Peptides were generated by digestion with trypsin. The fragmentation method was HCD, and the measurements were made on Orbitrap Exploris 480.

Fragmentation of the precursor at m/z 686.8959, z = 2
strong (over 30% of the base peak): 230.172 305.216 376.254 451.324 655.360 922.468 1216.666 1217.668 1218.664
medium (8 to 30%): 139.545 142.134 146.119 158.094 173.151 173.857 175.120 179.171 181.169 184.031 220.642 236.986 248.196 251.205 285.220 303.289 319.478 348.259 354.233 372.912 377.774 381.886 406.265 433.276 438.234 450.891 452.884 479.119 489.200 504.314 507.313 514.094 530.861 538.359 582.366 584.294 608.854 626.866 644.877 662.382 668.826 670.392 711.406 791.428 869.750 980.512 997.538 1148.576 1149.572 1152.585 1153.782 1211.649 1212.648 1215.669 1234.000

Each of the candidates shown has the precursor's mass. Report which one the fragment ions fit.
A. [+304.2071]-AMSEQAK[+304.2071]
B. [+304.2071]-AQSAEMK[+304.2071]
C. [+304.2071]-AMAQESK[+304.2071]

Candidate B: [+304.2071]-AQSAEMK[+304.2071]. Matched b and y ion counts: 4 for A, 9 for B and 5 for C.

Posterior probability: 95%
Peak labels:
305.216 → whole tag
348.259 → a1
376.254 → b1
451.324 → y1
504.314 → b2
582.366 → y2
662.382 → b4
711.406 → y3
791.428 → b5
922.468 → b6
980.512 → y6-NH3
997.538 → y6